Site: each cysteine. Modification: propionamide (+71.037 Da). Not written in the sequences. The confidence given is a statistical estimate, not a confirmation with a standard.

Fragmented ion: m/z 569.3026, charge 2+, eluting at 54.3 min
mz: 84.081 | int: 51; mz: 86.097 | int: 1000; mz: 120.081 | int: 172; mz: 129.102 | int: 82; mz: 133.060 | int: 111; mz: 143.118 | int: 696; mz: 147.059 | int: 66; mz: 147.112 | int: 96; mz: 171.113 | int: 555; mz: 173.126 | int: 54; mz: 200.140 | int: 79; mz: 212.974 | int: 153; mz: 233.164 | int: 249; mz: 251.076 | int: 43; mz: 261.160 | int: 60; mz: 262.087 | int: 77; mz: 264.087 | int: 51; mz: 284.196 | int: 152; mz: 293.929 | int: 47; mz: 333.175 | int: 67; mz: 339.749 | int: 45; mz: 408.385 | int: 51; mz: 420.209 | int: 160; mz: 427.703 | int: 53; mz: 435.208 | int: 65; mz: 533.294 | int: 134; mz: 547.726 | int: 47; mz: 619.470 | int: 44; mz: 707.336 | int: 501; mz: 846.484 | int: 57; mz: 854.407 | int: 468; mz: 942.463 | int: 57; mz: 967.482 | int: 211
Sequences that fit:
1. AVIFCLSADK (99%)
Theoretical neutral mass: 1136.5900 Da; Precursor error: +0.6 ppm; Explained intensity: 83%; Bonds covered: 7 of 9; Source protein: Destrin (DSTN, Q5E9D5); Location: 35-44
Fragment assignments:
m/z 147.11: y1
m/z 333.18: y3
m/z 420.21: y4
m/z 533.29: y5
m/z 707.34: y6
m/z 854.41: y7
m/z 427.70: y7^2+
m/z 967.48: y8
m/z 171.11: b2
m/z 284.20: b3
m/z 129.10: y1-H2O
m/z 143.12: a2
m/z 233.16: int IF-CO
m/z 261.16: int IF
m/z 435.21: int IFC
m/z 84.08: Imm-K-NH3
m/z 86.10: Imm-L/I
m/z 120.08: Imm-F

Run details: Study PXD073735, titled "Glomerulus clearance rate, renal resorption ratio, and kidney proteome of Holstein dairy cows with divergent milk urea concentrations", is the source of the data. The sample was obtained from Bos taurus. Protease for the digest: trypsin. Mass spectrometer: Q Exactive HF.